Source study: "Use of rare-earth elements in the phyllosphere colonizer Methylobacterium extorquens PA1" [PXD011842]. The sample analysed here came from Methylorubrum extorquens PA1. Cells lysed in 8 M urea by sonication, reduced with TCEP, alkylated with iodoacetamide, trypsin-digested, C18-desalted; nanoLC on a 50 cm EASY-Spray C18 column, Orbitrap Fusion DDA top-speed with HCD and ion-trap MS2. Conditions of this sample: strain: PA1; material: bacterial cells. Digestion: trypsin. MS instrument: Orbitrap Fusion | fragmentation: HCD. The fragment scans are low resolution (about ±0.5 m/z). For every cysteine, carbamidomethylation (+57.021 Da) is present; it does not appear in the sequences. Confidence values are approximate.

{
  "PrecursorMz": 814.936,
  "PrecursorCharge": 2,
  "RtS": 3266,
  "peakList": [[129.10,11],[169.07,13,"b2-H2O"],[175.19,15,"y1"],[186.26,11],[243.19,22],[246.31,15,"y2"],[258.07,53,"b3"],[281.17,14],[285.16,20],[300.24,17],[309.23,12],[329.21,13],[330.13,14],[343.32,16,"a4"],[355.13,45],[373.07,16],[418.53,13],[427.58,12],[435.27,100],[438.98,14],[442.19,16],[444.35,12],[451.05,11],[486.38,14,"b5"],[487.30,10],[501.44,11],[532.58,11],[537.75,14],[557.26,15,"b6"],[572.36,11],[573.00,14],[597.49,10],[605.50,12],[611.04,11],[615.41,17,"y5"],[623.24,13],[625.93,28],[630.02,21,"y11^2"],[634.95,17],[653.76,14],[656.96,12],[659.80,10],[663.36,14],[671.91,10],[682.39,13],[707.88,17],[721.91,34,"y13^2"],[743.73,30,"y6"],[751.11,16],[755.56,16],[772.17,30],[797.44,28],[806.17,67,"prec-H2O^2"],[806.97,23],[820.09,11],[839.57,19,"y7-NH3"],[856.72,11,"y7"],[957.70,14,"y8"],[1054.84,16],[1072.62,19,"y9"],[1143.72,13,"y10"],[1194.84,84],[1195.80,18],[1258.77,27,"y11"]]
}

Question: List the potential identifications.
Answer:
* ADALDADTLKQQLAR (prob. 99%)